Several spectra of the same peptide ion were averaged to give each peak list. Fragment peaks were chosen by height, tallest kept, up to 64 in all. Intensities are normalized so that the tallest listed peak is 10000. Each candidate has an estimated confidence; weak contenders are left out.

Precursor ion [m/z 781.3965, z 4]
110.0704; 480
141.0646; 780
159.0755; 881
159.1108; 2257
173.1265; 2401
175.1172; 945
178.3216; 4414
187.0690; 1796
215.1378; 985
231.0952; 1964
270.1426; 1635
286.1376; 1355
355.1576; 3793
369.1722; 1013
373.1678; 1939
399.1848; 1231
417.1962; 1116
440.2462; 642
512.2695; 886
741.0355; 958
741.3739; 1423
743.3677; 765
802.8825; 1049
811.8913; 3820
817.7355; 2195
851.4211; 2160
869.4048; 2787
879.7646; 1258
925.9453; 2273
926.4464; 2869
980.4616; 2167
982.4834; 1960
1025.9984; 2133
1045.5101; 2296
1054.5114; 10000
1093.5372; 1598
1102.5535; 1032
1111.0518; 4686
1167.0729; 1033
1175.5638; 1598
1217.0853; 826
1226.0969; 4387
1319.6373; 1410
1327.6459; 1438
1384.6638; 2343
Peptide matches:
* ADVSISVTELGSLLDHTGPHLEAEEYIAR - 0.99
PTMs: none
Theoretical neutral mass: 3121.5568 Da
Source protein: Constitutive lysine decarboxylase (ldcC, P52095)
Protein's organism: Escherichia coli
Residues the ladder does not order: A1-D2, S6-V7, P19-H20, A23-A28
Fragment matches: 110.0704 [H immonium], 159.0755 [a2], 175.1172 [y1], 187.0690 [b2], 231.0952 [int(TE)], 286.1376 [b3], 355.1576 [b4-H2O], 373.1678 [b4], 417.1962 [int(SVTE)], 741.0355 [y20+++], 741.3739 [y20+++ isotope], 743.3677 [y13++], 802.8825 [y14-H2O++], 811.8913 [y14++], 817.7355 [y22+++], 851.4211 [y7], 869.4048 [y15++], 879.7646 [y24+++], 925.9453 [y16++], 926.4464 [y16++ isotope], 980.4616 [y8], 982.4834 [y17++], 1025.9984 [y18++], 1045.5101 [y19-H2O++], 1054.5114 [y19++], 1093.5372 [y9], 1102.5535 [y20-NH3++], 1111.0518 [y20++], 1167.0729 [y21-NH3++], 1175.5638 [y21++], 1217.0853 [y22-H2O++], 1226.0969 [y22++], 1327.6459 [y11], 1384.6638 [y12]

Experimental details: Species of origin: Escherichia coli. Note that fragmentation was by HCD.